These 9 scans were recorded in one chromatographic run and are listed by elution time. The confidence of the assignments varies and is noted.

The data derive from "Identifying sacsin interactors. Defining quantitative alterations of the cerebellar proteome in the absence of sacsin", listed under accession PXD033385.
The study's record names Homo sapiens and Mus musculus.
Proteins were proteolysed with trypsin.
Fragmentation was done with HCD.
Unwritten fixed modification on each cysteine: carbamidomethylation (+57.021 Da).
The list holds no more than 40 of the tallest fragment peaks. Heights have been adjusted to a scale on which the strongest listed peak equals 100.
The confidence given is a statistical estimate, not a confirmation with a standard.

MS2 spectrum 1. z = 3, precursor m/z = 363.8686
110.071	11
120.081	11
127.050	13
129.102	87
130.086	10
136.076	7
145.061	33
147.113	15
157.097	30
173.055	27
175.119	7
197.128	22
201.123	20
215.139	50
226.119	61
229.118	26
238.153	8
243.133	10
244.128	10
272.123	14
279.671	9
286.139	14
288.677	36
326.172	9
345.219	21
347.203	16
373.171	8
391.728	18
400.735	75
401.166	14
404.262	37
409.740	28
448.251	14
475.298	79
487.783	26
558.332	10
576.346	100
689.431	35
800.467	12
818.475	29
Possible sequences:
* N(deam)GVELTATRK | secure
Modifications: deamidation on N1 | Elemental formula: C45H80N14O17 | Intensity explained: 84% | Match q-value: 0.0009
Explained peaks:
110.071	11	unassigned
120.081	11	unassigned
127.050	13	unassigned
129.102	87	y1-18
130.086	10	y1-17
136.076	7	unassigned
145.061	33	a2
147.113	15	y1
157.097	30	internal GV
173.055	27	b2
175.119	7	unassigned
197.128	22	internal LT-18
201.123	20	internal VE-28
215.139	50	internal LT
226.119	61	unassigned
229.118	26	internal VE
238.153	8	y4^2
243.133	10	internal EL
244.128	10	a3
272.123	14	b3
279.671	9	y5-18^2
286.139	14	internal GVE
288.677	36	y5^2
326.172	9	unassigned
345.219	21	y6^2
347.203	16	unassigned
373.171	8	a4
391.728	18	unassigned
400.735	75	y7-18^2
401.166	14	b4
404.262	37	y3
409.740	28	y7^2
448.251	14	unassigned
475.298	79	y4
487.783	26	y9^2
558.332	10	y5-18
576.346	100	y5
689.431	35	y6
800.467	12	y7-18
818.475	29	y7

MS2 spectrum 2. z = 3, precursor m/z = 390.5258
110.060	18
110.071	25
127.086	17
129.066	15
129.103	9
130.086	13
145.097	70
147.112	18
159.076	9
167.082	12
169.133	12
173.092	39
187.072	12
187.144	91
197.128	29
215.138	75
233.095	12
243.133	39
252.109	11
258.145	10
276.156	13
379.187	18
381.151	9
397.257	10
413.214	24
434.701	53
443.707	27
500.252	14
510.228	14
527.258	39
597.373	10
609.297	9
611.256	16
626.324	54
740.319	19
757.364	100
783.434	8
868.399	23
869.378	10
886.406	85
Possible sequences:
* ATLE(-h2o)M(ox)VNHEK | favoured
* AT(-h2o)LEM(ox)VNHEK | outside chance
Explained peaks for the first candidate:
110.060	18	unassigned
110.071	25	imm H
127.086	17	unassigned
129.066	15	unassigned
129.103	9	y1-18
130.086	13	y1-17
145.097	70	a2
147.112	18	y1
159.076	9	unassigned
167.082	12	unassigned
169.133	12	unassigned
173.092	39	b2
187.072	12	unassigned
187.144	91	internal TL-28
197.128	29	internal TL-18
215.138	75	internal TL
233.095	12	unassigned
243.133	39	unassigned
252.109	11	internal NH
258.145	10	y2-18
276.156	13	y2
379.187	18	unassigned
381.151	9	internal NHE
397.257	10	unassigned
413.214	24	y3
434.701	53	unassigned
443.707	27	unassigned
500.252	14	unassigned
510.228	14	y4-17
527.258	39	y4
597.373	10	unassigned
609.297	9	y5-17
611.256	16	unassigned
626.324	54	y5
740.319	19	b7-17
757.364	100	b7
783.434	8	unassigned
868.399	23	unassigned
869.378	10	unassigned
886.406	85	unassigned

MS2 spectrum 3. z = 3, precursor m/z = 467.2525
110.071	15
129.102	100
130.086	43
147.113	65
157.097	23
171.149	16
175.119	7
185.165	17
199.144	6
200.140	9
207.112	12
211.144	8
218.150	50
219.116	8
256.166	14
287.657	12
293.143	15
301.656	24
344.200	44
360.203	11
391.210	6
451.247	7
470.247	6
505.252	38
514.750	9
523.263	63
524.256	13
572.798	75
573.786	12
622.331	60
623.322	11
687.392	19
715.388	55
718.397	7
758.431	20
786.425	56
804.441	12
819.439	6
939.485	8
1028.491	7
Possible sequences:
* GVVVAT(-h2o)GDRTVMGR | outside chance
* GVVVATGD(-h2o)RTVMGR | outside chance
Explained peaks for the first candidate:
110.071	15	unassigned
129.102	100	a2
130.086	43	unassigned
147.113	65	unassigned
157.097	23	b2
171.149	16	unassigned
175.119	7	y1
185.165	17	unassigned
199.144	6	unassigned
200.140	9	unassigned
207.112	12	unassigned
211.144	8	unassigned
218.150	50	unassigned
219.116	8	unassigned
256.166	14	b3
287.657	12	unassigned
293.143	15	unassigned
301.656	24	unassigned
344.200	44	unassigned
360.203	11	y6^2
391.210	6	unassigned
451.247	7	unassigned
470.247	6	unassigned
505.252	38	unassigned
514.750	9	y10-17^2
523.263	63	y10^2
524.256	13	unassigned
572.798	75	y11^2
573.786	12	unassigned
622.331	60	y12^2
623.322	11	unassigned
687.392	19	unassigned
715.388	55	unassigned
718.397	7	unassigned
758.431	20	unassigned
786.425	56	unassigned
804.441	12	unassigned
819.439	6	b9-18
939.485	8	unassigned
1028.491	7	y10-17

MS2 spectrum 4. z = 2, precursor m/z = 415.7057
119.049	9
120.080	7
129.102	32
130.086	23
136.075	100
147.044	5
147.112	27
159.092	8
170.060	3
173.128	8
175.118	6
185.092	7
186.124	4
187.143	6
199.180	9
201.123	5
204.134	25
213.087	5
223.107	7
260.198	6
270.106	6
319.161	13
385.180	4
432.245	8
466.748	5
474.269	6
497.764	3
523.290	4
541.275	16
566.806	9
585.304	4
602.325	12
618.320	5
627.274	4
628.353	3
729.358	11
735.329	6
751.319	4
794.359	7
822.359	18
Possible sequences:
* T(-h2o)EWLDGK | uncertain
* TE(-h2o)WLDGK | outside chance
Explained peaks for the first candidate:
119.049	9	unassigned
120.080	7	unassigned
129.102	32	y1-18
130.086	23	y1-17
136.075	100	unassigned
147.044	5	unassigned
147.112	27	y1
159.092	8	imm W
170.060	3	unassigned
173.128	8	unassigned
175.118	6	unassigned
185.092	7	a2
186.124	4	y2-18
187.143	6	unassigned
199.180	9	unassigned
201.123	5	unassigned
204.134	25	y2
213.087	5	b2
223.107	7	unassigned
260.198	6	unassigned
270.106	6	unassigned
319.161	13	y3
385.180	4	unassigned
432.245	8	y4
466.748	5	unassigned
474.269	6	unassigned
497.764	3	unassigned
523.290	4	unassigned
541.275	16	unassigned
566.806	9	unassigned
585.304	4	unassigned
602.325	12	unassigned
618.320	5	y5
627.274	4	b5
628.353	3	unassigned
729.358	11	y6-18
735.329	6	unassigned
751.319	4	unassigned
794.359	7	unassigned
822.359	18	unassigned

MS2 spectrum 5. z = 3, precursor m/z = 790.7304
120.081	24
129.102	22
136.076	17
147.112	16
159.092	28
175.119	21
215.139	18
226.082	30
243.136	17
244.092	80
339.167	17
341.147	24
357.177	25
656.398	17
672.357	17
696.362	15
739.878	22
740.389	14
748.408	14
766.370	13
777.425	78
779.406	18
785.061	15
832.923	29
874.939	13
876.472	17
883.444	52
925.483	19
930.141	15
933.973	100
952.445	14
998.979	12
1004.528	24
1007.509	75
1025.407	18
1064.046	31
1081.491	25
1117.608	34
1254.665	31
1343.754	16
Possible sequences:
* Q(deam)NLFTTWSHHLQQANIQFR | favoured
* QN(deam)LFTTWSHHLQQANIQFR | outside chance
Explained peaks for the first candidate:
120.081	24	imm F
129.102	22	unassigned
136.076	17	unassigned
147.112	16	unassigned
159.092	28	imm W
175.119	21	y1
215.139	18	unassigned
226.082	30	b2-18
243.136	17	unassigned
244.092	80	b2
339.167	17	b3-18
341.147	24	unassigned
357.177	25	b3
656.398	17	unassigned
672.357	17	unassigned
696.362	15	y11^2
739.878	22	y12^2
740.389	14	unassigned
748.408	14	y6
766.370	13	unassigned
777.425	78	unassigned
779.406	18	unassigned
785.061	15	precursor-17^3
832.923	29	y13^2
874.939	13	y14-17^2
876.472	17	y7
883.444	52	y14^2
925.483	19	unassigned
930.141	15	unassigned
933.973	100	y15^2
952.445	14	b16-17^2
998.979	12	y16-17^2
1004.528	24	y8
1007.509	75	y16^2
1025.407	18	unassigned
1064.046	31	y17^2
1081.491	25	unassigned
1117.608	34	y9
1254.665	31	y10
1343.754	16	unassigned

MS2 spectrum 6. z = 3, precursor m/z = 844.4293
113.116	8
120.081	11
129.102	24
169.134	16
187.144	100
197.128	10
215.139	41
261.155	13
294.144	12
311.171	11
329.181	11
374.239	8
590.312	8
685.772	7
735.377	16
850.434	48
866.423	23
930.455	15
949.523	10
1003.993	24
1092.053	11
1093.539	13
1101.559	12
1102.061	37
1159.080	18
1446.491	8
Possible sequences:
* TLNPVFNEQFTFKVP(ox)YSELGGK | outside chance
Explained peaks:
113.116	8	unassigned
120.081	11	imm F
129.102	24	y1-18
169.134	16	unassigned
187.144	100	a2
197.128	10	b2-18
215.139	41	b2
261.155	13	y3
294.144	12	unassigned
311.171	11	b3-18
329.181	11	b3
374.239	8	y4
590.312	8	y6
685.772	7	unassigned
735.377	16	unassigned
850.434	48	unassigned
866.423	23	y8
930.455	15	y16^2
949.523	10	unassigned
1003.993	24	y17^2
1092.053	11	unassigned
1093.539	13	y19-17^2
1101.559	12	unassigned
1102.061	37	y19^2
1159.080	18	y20^2
1446.491	8	unassigned

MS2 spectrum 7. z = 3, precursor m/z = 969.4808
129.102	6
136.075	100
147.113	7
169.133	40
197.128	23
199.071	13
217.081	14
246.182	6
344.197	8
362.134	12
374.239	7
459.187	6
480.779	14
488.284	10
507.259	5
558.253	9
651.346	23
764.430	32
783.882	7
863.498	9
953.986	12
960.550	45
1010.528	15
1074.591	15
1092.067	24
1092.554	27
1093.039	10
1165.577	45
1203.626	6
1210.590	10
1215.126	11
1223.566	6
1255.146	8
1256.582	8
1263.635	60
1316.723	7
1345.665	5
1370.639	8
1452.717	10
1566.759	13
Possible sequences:
* ESYPVFYLFRDGDLENPVLYNGAVK as its M+1 isotope | secure
Modifications: none | Elemental formula: C136H197N31O40 | Intensity explained: 70% | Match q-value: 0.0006
Explained peaks:
129.102	6	y1-18
136.075	100	imm Y
147.113	7	y1
169.133	40	internal PV-28
197.128	23	internal PV
199.071	13	b2-18
217.081	14	b2
246.182	6	y2
344.197	8	internal PVF
362.134	12	b3-18
374.239	7	y4
459.187	6	b4-18
480.779	14	y9^2
488.284	10	y5
507.259	5	internal YPVF
558.253	9	b5-18
651.346	23	y6
764.430	32	y7
783.882	7	unassigned
863.498	9	y8
953.986	12	y17^2
960.550	45	y9
1010.528	15	y18^2
1074.591	15	y10
1092.067	24	y19^2
1092.554	27	unassigned
1093.039	10	unassigned
1165.577	45	unassigned
1203.626	6	y11
1210.590	10	unassigned
1215.126	11	y21^2
1223.566	6	unassigned
1255.146	8	y22-17^2
1256.582	8	unassigned
1263.635	60	unassigned
1316.723	7	y12
1345.665	5	unassigned
1370.639	8	unassigned
1452.717	10	unassigned
1566.759	13	unassigned

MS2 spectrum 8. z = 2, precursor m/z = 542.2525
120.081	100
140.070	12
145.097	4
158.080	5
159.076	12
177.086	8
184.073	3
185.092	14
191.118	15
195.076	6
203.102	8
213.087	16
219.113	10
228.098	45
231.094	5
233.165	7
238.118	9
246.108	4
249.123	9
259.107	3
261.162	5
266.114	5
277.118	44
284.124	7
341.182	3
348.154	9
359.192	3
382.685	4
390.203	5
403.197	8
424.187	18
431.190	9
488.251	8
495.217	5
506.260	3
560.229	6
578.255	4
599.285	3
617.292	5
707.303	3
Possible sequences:
* ETAFEFLS(-h2o)SA | uncertain
* ETAFEFLSS(-h2o)A | outside chance
Explained peaks for the first candidate:
120.081	100	imm F
140.070	12	unassigned
145.097	4	unassigned
158.080	5	unassigned
159.076	12	y2-18
177.086	8	y2
184.073	3	unassigned
185.092	14	unassigned
191.118	15	internal AF-28
195.076	6	unassigned
203.102	8	a2
213.087	16	b2-18
219.113	10	internal AF
228.098	45	y3-18
231.094	5	b2
233.165	7	internal FL-28
238.118	9	unassigned
246.108	4	y3
249.123	9	internal FE-28
259.107	3	internal FE-18
261.162	5	internal FL
266.114	5	unassigned
277.118	44	internal FE
284.124	7	b3-18
341.182	3	y4-18
348.154	9	internal AFE
359.192	3	y4
382.685	4	unassigned
390.203	5	internal EFL
403.197	8	unassigned
424.187	18	internal FEF
431.190	9	b4-18
488.251	8	y5-18
495.217	5	unassigned
506.260	3	y5
560.229	6	b5-18
578.255	4	unassigned
599.285	3	unassigned
617.292	5	y6-18
707.303	3	b6-18

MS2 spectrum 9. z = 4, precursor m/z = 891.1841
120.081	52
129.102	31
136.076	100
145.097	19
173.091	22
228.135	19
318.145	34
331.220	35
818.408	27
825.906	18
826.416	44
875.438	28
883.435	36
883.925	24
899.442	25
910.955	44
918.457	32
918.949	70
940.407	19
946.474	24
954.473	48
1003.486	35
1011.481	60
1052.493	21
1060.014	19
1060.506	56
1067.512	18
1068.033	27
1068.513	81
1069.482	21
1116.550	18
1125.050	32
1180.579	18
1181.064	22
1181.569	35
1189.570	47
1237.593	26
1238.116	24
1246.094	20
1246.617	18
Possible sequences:
* ATYATSDFTLLELNNAANPAFNLFWAGW(ox)DRR | outside chance
* ATYATSDFTLLELNNAANPAFNLFW(ox)AGWDRR | outside chance
* ATYATSDFTLLELNNAANP(ox)AFNLFWAGWDRR | outside chance
Explained peaks for the first candidate:
120.081	52	imm F
129.102	31	unassigned
136.076	100	imm Y
145.097	19	a2
173.091	22	b2
228.135	19	internal LN
318.145	34	b3-18
331.220	35	y2
818.408	27	unassigned
825.906	18	unassigned
826.416	44	y13^2
875.438	28	unassigned
883.435	36	y14^2
883.925	24	unassigned
899.442	25	unassigned
910.955	44	unassigned
918.457	32	unassigned
918.949	70	y15^2
940.407	19	b9-18
946.474	24	unassigned
954.473	48	y16^2
1003.486	35	unassigned
1011.481	60	y17^2
1052.493	21	unassigned
1060.014	19	y18-17^2
1060.506	56	unassigned
1067.512	18	unassigned
1068.033	27	unassigned
1068.513	81	y18^2
1069.482	21	unassigned
1116.550	18	y19-17^2
1125.050	32	y19^2
1180.579	18	y20-18^2
1181.064	22	y20-17^2
1181.569	35	y20-17^2 isotope
1189.570	47	y20^2
1237.593	26	y21-17^2
1238.116	24	unassigned
1246.094	20	y21^2
1246.617	18	unassigned